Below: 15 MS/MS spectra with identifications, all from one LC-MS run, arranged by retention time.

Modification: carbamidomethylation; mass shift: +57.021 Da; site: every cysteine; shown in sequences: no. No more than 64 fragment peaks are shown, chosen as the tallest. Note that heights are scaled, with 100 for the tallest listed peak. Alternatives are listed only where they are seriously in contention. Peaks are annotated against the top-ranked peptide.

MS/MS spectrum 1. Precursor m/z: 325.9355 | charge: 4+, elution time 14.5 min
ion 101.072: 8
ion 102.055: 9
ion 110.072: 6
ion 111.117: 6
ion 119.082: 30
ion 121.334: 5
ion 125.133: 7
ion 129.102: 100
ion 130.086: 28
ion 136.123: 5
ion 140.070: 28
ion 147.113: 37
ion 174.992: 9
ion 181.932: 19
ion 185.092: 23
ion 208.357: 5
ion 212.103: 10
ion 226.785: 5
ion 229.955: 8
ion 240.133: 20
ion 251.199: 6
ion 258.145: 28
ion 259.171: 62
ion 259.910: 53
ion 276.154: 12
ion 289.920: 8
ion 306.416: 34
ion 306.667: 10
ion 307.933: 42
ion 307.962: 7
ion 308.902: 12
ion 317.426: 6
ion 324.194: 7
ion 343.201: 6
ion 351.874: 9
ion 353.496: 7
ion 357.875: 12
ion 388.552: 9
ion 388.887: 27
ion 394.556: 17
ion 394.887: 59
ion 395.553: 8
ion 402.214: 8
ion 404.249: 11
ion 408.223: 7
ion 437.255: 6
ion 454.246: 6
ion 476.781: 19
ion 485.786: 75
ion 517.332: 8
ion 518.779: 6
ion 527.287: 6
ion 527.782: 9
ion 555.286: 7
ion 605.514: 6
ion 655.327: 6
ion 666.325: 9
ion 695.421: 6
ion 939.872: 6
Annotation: 101.072 (imm. Q), 102.055 (imm. E), 129.102 (y1-H2O), 130.086 (y1-NH3), 147.113 (y1), 212.103 (b2-H2O), 258.145 (y2-H2O), 259.171 (y4²⁺), 276.154 (y2), 324.194 (y8³⁺), 357.875 (y9³⁺), 404.249 (y3), 476.781 (y8-H2O²⁺), 485.786 (y8²⁺), 517.332 (y4), 695.421 (internal-PRAELK)
Hits:
#1 TQTPRAELKEK [confident, 99%]
Mods: none | Mass error: -1.4 ppm | Matched intensity: 43% | Backbone bonds with an ion: 6 of 10 | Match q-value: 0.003 | Stretches of unproven order: T1-Q2, P4-E7

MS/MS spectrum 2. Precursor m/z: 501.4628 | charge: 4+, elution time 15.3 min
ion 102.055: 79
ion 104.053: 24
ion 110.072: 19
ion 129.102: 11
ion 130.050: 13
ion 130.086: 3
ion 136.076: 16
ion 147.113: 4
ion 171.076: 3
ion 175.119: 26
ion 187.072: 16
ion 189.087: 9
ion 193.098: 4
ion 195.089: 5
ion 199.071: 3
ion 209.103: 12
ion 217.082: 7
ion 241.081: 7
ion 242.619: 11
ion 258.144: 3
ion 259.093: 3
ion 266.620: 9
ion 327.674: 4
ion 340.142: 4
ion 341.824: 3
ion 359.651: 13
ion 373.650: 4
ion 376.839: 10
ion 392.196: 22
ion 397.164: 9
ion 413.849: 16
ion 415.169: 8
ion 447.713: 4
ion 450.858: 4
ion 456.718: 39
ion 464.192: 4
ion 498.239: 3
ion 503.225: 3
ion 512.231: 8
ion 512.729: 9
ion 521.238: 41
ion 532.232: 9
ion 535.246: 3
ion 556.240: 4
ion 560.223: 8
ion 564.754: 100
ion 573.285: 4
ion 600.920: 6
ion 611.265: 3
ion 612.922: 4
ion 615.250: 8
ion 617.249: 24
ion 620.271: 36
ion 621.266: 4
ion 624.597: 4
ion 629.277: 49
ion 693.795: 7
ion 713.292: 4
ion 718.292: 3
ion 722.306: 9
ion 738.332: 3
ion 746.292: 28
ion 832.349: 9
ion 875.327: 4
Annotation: 102.055 (imm. E), 104.053 (imm. M), 110.072 (imm. H), 136.076 (imm. Y), 175.119 (y1), 187.072 (internal-GE), 189.087 (internal-ES-CO), 195.089 (internal-HG), 199.071 (internal-ES-H2O), 209.103 (internal-AH), 217.082 (internal-ES), 241.081 (internal-EE-H2O), 259.093 (internal-EE), 327.674 (y5²⁺), 340.142 (b3), 373.650 (b7²⁺), 376.839 (y9³⁺), 392.196 (y6²⁺), 397.164 (b4), 415.169 (internal-HGYG), 447.713 (y7-H2O²⁺), 456.718 (y7²⁺), 498.239 (y4), 512.231 (y8-H2O²⁺), 512.729 (y8-NH3²⁺), 521.238 (y8²⁺), 532.232 (a5), 556.240 (y9-NH3²⁺), 560.223 (b5), 564.754 (y9²⁺), 600.920 (y15³⁺), 617.249 (b6), 620.271 (y10-H2O²⁺), 624.597 (y16³⁺), 629.277 (y10²⁺), 693.795 (y11²⁺), 718.292 (a7), 722.306 (y12²⁺), 746.292 (b7), 832.349 (y14²⁺), 875.327 (b8)
Hits:
#1 MAHGYGEESEEERGHER [confident, 99%]
Mods: none | Mass error: -0.7 ppm | Matched intensity: 83% | Backbone bonds with an ion: 14 of 16 | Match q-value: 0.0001 | Stretches of unproven order: G14-E16

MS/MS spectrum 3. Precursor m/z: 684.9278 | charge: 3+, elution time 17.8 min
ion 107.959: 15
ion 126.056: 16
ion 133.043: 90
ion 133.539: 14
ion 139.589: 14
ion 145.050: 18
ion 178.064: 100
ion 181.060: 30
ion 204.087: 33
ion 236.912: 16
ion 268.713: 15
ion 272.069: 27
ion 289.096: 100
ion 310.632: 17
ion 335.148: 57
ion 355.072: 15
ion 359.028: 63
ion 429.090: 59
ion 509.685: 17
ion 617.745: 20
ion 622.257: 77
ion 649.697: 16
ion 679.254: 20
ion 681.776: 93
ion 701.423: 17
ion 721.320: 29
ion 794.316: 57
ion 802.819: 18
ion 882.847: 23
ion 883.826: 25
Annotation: 133.043 (a1), 272.069 (b2-NH3), 289.096 (b2), 335.148 (y2), 617.745 (y10²⁺), 622.257 (y5), 679.254 (p-NH3³⁺), 681.776 (y12²⁺), 721.320 (y6), 794.316 (y14-NH3²⁺), 802.819 (y14²⁺), 882.847 (y15²⁺)
Hits:
#1 CQCQNGATCDHVTGECR [fairly confident, 90%]
Mods: only the fixed ones | Mass error: -2.5 ppm | Matched intensity: 55% | Backbone bonds with an ion: 7 of 16 | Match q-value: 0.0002 | Stretches of unproven order: C1-Q2, Q4-N5, G6-A7, T8-H11, T13-E15, C16-R17

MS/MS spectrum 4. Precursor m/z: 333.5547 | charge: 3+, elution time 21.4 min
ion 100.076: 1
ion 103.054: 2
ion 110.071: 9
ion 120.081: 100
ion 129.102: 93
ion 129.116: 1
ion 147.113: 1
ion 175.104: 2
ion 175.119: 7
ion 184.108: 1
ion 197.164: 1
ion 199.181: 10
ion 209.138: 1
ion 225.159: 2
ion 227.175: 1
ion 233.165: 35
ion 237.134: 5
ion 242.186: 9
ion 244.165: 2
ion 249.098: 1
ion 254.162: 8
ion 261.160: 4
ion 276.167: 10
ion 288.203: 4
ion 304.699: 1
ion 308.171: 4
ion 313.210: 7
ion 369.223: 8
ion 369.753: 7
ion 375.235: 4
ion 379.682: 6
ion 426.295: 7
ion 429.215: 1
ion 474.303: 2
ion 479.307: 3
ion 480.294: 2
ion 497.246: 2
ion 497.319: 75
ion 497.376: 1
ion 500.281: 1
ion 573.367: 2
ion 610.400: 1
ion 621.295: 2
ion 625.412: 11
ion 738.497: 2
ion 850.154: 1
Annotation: 120.081 (imm. F), 129.102 (y1-H2O), 147.113 (y1), 199.181 (internal-IL-CO), 227.175 (internal-IL), 233.165 (a2), 242.186 (internal-LK), 244.165 (y2), 254.162 (internal-PR), 261.160 (b2), 304.699 (y5-NH3²⁺), 313.210 (y5²⁺), 369.753 (y6²⁺), 426.295 (y7²⁺), 479.307 (y4-H2O), 480.294 (y4-NH3), 497.319 (y4), 625.412 (y5), 738.497 (y6)
Hits:
#1 FILKPRPK [confident, 99%]
Mods: none | Mass error: -1.4 ppm | Matched intensity: 82% | Backbone bonds with an ion: 6 of 7 | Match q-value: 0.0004 | Stretches of unproven order: P5-R6

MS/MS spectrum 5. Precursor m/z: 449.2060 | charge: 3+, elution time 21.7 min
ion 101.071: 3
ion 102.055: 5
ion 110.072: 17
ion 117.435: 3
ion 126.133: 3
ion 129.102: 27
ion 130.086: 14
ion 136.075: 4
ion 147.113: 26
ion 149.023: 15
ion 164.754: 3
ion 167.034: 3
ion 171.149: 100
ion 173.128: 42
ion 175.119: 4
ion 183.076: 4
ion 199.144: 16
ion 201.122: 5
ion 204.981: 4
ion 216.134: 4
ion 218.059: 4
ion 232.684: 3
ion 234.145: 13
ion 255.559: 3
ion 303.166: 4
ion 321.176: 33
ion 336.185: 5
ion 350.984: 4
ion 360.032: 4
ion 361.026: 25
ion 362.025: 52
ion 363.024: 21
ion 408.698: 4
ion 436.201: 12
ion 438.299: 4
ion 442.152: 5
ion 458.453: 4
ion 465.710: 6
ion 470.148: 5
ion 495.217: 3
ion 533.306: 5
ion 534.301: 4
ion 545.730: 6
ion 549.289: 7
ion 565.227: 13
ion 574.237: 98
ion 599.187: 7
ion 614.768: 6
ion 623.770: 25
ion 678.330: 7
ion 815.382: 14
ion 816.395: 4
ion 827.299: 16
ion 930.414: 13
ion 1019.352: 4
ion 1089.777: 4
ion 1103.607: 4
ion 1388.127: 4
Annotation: 102.055 (imm. E), 110.072 (imm. H), 129.102 (y1-H2O), 130.086 (y1-NH3), 147.113 (y1), 171.149 (a2), 199.144 (b2), 216.134 (y2-H2O), 218.059 (internal-GC), 234.145 (y2), 303.166 (y3-H2O), 321.176 (y3), 436.201 (y4), 465.710 (y8²⁺), 470.148 (internal-GCDH), 495.217 (internal-DHEL), 545.730 (y9²⁺), 549.289 (y5), 565.227 (y10-H2O²⁺), 574.237 (y10²⁺), 614.768 (y11-H2O²⁺), 623.770 (y11²⁺), 678.330 (y6), 815.382 (y7), 930.414 (y8)
Hits:
#1 VVGCDHELDSSK [confident, 99%]
Mods: only the fixed ones | Mass error: -1.3 ppm | Matched intensity: 63% | Backbone bonds with an ion: 11 of 11 | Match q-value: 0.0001 | Stretches of unproven order: none

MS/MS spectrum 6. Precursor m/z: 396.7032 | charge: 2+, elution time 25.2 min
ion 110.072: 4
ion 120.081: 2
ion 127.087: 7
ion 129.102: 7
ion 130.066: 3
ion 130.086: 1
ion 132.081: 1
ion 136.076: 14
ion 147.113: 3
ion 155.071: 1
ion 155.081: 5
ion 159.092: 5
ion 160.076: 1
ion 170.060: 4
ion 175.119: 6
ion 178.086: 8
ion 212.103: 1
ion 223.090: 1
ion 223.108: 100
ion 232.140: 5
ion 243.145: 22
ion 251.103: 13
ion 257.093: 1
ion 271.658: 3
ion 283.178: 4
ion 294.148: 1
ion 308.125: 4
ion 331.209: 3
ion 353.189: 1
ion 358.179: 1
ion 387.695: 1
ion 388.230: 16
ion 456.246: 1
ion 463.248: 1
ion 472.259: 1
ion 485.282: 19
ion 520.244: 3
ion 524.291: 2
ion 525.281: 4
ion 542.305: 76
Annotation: 127.087 (internal-GP-CO), 136.076 (imm. Y), 155.081 (internal-GP), 175.119 (y1), 212.103 (internal-GPG), 223.108 (a2), 232.140 (y2), 243.145 (y5²⁺), 251.103 (b2), 271.658 (y6²⁺), 308.125 (b3), 331.209 (y3), 353.189 (y7²⁺), 387.695 (p-H2O²⁺), 388.230 (y4), 485.282 (y5), 525.281 (y6-NH3), 542.305 (y6)
Hits:
#1 SYGPGVGR [confident, 99%]
Mods: none | Mass error: -1.0 ppm | Matched intensity: 84% | Backbone bonds with an ion: 7 of 7 | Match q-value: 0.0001 | Stretches of unproven order: none

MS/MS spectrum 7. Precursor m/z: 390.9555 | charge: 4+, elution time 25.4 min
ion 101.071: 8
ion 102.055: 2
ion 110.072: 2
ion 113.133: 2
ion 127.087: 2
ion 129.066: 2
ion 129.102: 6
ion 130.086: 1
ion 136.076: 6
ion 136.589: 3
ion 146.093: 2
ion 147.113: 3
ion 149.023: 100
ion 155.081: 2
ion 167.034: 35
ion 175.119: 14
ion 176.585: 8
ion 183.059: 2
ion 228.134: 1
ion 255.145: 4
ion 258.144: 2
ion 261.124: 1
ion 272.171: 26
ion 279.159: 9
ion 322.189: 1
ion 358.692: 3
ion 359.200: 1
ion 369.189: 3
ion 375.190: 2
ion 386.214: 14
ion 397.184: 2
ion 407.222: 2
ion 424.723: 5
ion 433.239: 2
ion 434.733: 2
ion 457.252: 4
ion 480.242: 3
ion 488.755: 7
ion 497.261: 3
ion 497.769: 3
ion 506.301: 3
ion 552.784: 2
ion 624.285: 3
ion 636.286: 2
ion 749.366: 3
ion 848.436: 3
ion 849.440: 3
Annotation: 101.071 (imm. Q), 110.072 (imm. H), 136.076 (imm. Y), 136.589 (y2²⁺), 175.119 (y1), 255.145 (y2-NH3), 261.124 (b2), 272.171 (y2), 369.189 (y3-NH3), 375.190 (b6²⁺), 386.214 (y3), 424.723 (b7²⁺), 457.252 (y4), 480.242 (b8-NH3²⁺), 488.755 (b8²⁺), 552.784 (b9²⁺), 636.286 (b5), 749.366 (b6), 848.436 (b7), 849.440 (b7 isotope)
Hits:
#1 YPHTHLVQQANPR [confident, 99%]
Mods: none | Mass error: -1.8 ppm | Matched intensity: 36% | Backbone bonds with an ion: 9 of 12 | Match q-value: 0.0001 | Stretches of unproven order: Y1-P2, H3-H5

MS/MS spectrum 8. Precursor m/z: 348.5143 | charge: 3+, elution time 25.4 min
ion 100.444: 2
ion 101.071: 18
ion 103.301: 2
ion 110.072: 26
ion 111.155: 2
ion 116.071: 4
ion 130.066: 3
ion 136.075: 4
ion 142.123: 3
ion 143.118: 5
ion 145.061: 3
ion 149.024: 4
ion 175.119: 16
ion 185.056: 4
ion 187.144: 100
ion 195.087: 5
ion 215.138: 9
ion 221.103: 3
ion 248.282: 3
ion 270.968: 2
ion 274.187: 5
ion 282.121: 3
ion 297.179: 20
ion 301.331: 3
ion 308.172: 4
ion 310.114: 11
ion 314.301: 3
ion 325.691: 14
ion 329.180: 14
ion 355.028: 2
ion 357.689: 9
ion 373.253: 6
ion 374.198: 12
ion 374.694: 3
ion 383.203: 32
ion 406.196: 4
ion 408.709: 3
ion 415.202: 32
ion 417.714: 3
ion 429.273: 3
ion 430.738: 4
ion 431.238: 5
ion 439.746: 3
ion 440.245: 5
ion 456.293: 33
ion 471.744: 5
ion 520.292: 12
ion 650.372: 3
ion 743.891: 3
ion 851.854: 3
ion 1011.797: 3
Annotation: 110.072 (imm. H), 175.119 (y1), 187.144 (a2), 195.087 (internal-GH), 215.138 (b2), 274.187 (y2), 297.179 (y5-CH4SO²⁺), 310.114 (internal-DGH), 325.691 (y6-CH4SO²⁺), 329.180 (y5²⁺), 357.689 (y6²⁺), 373.253 (y3), 383.203 (y7-CH4SO²⁺), 406.196 (y7-H2O²⁺), 415.202 (y7²⁺), 439.746 (y8-CH4SO²⁺), 456.293 (y4-CH4SO), 471.744 (y8²⁺), 520.292 (y4), 650.372 (y6-CH4SO)
Hits:
#1 TLDGHM[+15.9949]VVR [confident, 99%]
Mods: oxidation on M6 | Mass error: -1.8 ppm | Matched intensity: 75% | Backbone bonds with an ion: 8 of 8 | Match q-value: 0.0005 | Stretches of unproven order: none

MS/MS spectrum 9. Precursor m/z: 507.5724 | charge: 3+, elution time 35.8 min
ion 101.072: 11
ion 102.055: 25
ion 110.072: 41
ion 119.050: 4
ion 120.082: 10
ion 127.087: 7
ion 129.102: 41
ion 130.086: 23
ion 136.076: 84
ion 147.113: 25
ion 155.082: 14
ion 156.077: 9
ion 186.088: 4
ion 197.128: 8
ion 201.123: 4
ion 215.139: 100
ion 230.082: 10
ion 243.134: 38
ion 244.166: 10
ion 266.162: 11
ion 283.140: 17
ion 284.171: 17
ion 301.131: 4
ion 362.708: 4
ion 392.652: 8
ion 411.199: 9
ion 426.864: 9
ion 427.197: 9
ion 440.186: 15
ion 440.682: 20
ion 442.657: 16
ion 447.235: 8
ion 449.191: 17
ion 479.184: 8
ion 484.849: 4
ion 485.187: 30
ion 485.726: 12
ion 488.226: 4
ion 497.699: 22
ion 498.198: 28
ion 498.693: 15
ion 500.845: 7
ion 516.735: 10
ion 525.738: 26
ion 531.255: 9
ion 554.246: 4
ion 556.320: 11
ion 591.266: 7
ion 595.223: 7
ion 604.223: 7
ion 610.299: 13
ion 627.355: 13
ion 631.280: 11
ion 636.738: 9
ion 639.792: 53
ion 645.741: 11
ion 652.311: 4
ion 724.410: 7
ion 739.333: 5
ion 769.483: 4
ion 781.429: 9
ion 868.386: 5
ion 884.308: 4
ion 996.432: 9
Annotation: 101.072 (imm. Q), 102.055 (imm. E), 110.072 (imm. H), 127.087 (internal-PG-CO), 129.102 (y1-H2O), 130.086 (y1-NH3), 136.076 (imm. Y), 147.113 (y1), 155.082 (internal-PG), 186.088 (internal-GQ), 215.139 (a2), 243.134 (b2), 266.162 (y2-H2O), 283.140 (internal-PGQ), 284.171 (y2), 301.131 (internal-YH), 411.199 (internal-PGQQ), 426.864 (y10³⁺), 427.197 (y10³⁺ isotope), 447.235 (y3), 554.246 (y8-NH3²⁺), 591.266 (y9²⁺), 610.299 (y4), 631.280 (y10-NH3²⁺), 639.792 (y10²⁺), 868.386 (y6)
Hits:
#1 LEPGQQEEYYHK [confident, 99%]
Mods: none | Mass error: +0.7 ppm | Matched intensity: 59% | Backbone bonds with an ion: 7 of 11 | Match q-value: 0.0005 | Stretches of unproven order: L1-E2, G4-Q6

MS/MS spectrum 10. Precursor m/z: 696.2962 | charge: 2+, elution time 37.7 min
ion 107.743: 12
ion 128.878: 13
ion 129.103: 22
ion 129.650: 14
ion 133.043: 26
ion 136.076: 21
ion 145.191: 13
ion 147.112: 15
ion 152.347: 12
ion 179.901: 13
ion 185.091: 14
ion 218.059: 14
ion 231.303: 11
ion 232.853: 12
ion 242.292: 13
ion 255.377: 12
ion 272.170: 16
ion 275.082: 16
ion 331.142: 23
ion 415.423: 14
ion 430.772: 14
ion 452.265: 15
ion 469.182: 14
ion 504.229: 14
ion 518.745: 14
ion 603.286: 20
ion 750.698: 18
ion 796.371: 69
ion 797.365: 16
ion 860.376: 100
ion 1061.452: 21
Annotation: 133.043 (imm. C(cam)), 272.170 (y2), 275.082 (internal-GCG), 331.142 (b3), 603.286 (y5), 796.371 (y7-CH4SO), 860.376 (y7), 1061.452 (y10)
Hits:
#1 LGCGGSPCSPM[+15.9949]PR [fairly confident, 90%]
Mods: oxidation on M11 | Mass error: -1.0 ppm | Matched intensity: 47% | Backbone bonds with an ion: 4 of 12 | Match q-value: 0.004 | Stretches of unproven order: L1-C3, G4-S6, P7-C8, S9-M11, P12-R13

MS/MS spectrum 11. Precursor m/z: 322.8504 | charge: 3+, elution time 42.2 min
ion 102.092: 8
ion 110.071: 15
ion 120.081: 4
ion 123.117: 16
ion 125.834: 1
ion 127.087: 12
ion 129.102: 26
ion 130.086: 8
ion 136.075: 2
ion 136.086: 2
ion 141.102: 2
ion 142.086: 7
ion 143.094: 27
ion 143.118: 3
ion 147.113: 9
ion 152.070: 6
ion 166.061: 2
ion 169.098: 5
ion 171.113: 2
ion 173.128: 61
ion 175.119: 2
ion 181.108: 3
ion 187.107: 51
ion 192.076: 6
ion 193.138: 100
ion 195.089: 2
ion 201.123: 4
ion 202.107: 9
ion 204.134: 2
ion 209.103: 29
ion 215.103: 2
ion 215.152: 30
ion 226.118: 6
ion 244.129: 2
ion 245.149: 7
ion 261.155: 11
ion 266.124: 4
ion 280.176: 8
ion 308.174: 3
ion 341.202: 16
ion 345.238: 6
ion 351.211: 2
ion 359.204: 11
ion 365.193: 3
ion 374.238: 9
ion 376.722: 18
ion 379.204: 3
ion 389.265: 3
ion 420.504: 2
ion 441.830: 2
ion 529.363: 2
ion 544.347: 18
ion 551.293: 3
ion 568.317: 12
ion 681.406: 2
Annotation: 110.071 (imm. H), 129.102 (y1-H2O), 130.086 (y1-NH3), 147.113 (y1), 187.107 (a2), 215.103 (b2), 244.129 (y2-NH3), 261.155 (y2), 266.124 (internal-AHG), 341.202 (y6²⁺), 365.193 (internal-VAHG), 374.238 (y3), 376.722 (y7²⁺), 544.347 (y5), 681.406 (y6)
Hits:
#1 DVAHGILNK [confident, 99%]
Mods: none | Mass error: -0.1 ppm | Matched intensity: 32% | Backbone bonds with an ion: 6 of 8 | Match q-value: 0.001 | Stretches of unproven order: D1-V2, G5-I6

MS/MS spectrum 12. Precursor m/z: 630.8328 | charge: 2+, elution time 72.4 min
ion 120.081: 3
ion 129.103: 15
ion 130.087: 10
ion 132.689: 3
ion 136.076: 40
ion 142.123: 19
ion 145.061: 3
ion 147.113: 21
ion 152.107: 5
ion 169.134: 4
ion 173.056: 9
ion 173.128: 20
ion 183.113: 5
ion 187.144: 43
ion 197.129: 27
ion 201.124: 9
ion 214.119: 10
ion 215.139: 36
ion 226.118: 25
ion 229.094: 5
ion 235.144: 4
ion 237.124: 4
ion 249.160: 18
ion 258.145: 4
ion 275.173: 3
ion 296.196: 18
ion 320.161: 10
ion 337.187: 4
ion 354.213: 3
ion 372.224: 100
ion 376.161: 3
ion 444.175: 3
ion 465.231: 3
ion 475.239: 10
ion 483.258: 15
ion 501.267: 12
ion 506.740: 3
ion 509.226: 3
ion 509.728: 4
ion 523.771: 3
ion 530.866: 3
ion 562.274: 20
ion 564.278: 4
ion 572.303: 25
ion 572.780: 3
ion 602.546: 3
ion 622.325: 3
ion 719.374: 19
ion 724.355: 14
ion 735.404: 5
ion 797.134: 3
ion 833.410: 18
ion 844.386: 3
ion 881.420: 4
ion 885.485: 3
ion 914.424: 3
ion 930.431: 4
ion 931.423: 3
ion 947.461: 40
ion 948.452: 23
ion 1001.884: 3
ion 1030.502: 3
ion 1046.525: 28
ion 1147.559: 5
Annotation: 120.081 (imm. F), 129.103 (y1-H2O), 130.087 (y1-NH3), 147.113 (y1), 173.128 (internal-TV-CO), 183.113 (internal-TV-H2O), 187.144 (a2), 197.129 (b2-H2O), 201.124 (internal-TV), 214.119 (internal-VN), 215.139 (b2), 226.118 (internal-PQ), 229.094 (internal-NN), 258.145 (y2-NH3), 275.173 (y2), 296.196 (b3-H2O), 354.213 (y3-H2O), 372.224 (y3), 376.161 (internal-NNF), 465.231 (y8-H2O²⁺), 483.258 (y4-H2O), 501.267 (y4), 523.771 (y9²⁺), 572.303 (y5), 622.325 (p-NH3²⁺), 719.374 (y6), 833.410 (y7), 930.431 (y8-NH3), 947.461 (y8), 1046.525 (y9), 1147.559 (y10)
Hits:
#1 LTVNNFAEPQK [confident, 99%]
Mods: none | Mass error: +0.0 ppm | Matched intensity: 69% | Backbone bonds with an ion: 10 of 10 | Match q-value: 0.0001 | Stretches of unproven order: none

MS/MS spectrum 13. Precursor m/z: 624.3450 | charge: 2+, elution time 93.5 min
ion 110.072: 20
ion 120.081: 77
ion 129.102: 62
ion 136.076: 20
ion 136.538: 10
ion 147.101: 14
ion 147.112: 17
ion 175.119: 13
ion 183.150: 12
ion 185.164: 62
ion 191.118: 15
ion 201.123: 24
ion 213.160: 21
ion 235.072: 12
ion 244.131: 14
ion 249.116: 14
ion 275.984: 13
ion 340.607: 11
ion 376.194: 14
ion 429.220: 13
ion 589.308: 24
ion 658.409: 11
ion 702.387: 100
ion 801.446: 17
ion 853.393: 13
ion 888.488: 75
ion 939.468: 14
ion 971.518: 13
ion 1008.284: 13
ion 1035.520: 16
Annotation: 175.119 (y1), 185.164 (a2), 213.160 (b2), 235.072 (internal-M[+15.9949]S), 376.194 (y3), 429.220 (b4-H2O), 589.308 (y5), 702.387 (y6), 801.446 (y7), 888.488 (y8), 1035.520 (y9)
Hits:
#1 VLM[+15.9949]SVLNVNSR [confident, 99%]
Mods: oxidation on M3 | Mass error: +4.1 ppm | Matched intensity: 49% | Backbone bonds with an ion: 7 of 10 | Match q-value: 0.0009 | Stretches of unproven order: V1-L2, N7-V8, N9-S10

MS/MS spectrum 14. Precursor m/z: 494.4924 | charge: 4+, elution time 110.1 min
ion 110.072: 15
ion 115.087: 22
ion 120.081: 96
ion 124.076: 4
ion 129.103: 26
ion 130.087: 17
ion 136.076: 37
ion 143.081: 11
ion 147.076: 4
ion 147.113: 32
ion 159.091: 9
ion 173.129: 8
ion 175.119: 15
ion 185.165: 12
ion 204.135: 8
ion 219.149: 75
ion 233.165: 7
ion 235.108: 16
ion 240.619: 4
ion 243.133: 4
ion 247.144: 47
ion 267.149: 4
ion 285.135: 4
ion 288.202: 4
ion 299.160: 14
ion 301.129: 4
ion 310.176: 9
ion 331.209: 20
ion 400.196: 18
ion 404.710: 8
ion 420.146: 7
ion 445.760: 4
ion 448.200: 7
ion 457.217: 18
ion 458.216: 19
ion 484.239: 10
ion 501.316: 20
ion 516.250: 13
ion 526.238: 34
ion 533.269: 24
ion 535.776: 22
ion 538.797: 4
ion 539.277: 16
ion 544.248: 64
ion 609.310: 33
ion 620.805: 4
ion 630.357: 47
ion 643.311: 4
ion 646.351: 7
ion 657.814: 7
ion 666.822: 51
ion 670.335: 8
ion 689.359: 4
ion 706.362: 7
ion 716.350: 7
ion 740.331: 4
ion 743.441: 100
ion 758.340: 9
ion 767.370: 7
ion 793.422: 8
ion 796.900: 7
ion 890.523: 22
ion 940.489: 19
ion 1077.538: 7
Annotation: 120.081 (imm. F), 129.103 (y1-H2O), 130.087 (y1-NH3), 136.076 (imm. Y), 147.076 (y2-NH3²⁺), 147.113 (y1), 159.091 (imm. W), 310.176 (y2), 400.196 (b3), 457.217 (b4), 484.239 (y4), 516.250 (a5), 526.238 (b5-H2O), 535.776 (y8²⁺), 544.248 (b5), 609.310 (y9²⁺), 643.311 (b6), 657.814 (y10-H2O²⁺), 666.822 (y10²⁺), 716.350 (y11²⁺), 740.331 (b7-H2O), 758.340 (b7), 767.370 (y6)
Hits:
#1 RQDGSVDFFRPWSSYK [confident, 99%]
Mods: none | Mass error: +1.1 ppm | Matched intensity: 45% | Backbone bonds with an ion: 10 of 15 | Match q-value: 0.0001 | Stretches of unproven order: R1-D3, F9-R10, P11-W12
Probably mixed in: AAVYHFFISDGVR (3+), giving 143.081 (b2), 175.119 (y1), 331.209 (y3), 533.269 (y5), 646.351 (y6), 793.422 (y7), 940.489 (y8)

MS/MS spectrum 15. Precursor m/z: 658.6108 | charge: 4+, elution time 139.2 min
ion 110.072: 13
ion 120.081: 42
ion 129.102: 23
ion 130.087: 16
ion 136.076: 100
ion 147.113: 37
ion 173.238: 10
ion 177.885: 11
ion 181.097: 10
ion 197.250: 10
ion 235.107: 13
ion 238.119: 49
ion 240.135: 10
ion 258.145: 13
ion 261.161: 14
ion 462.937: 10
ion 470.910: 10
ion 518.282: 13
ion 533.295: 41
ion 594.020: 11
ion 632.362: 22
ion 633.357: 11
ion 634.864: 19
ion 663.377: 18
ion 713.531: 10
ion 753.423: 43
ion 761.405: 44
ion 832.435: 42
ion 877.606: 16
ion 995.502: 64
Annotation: 129.102 (y1-H2O), 130.087 (y1-NH3), 136.076 (imm. Y), 147.113 (y1), 235.107 (internal-YA), 240.135 (b2-H2O), 258.145 (b2), 533.295 (y5), 632.362 (y6), 634.864 (b12²⁺), 663.377 (b13²⁺), 753.423 (b15-H2O²⁺), 761.405 (y7), 832.435 (y8), 995.502 (y9)
Hits:
#1 KEKPQSSISGLLGPTLYAEVGDTIK [fairly confident, 90%]
Mods: none | Mass error: -1.0 ppm | Matched intensity: 68% | Backbone bonds with an ion: 9 of 24 | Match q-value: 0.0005 | Stretches of unproven order: K1-E2, K3-L12, P14-L16, G21-I24

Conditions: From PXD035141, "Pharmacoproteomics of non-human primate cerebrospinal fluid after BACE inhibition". Sample organism: Macaca mulatta. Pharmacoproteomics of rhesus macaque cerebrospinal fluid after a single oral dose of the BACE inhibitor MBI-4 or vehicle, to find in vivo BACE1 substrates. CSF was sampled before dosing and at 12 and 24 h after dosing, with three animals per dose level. Sample conditions: material: cerebrospinal fluid. The protein sample was treated with trypsin for digestion. Measured on Q Exactive (HCD).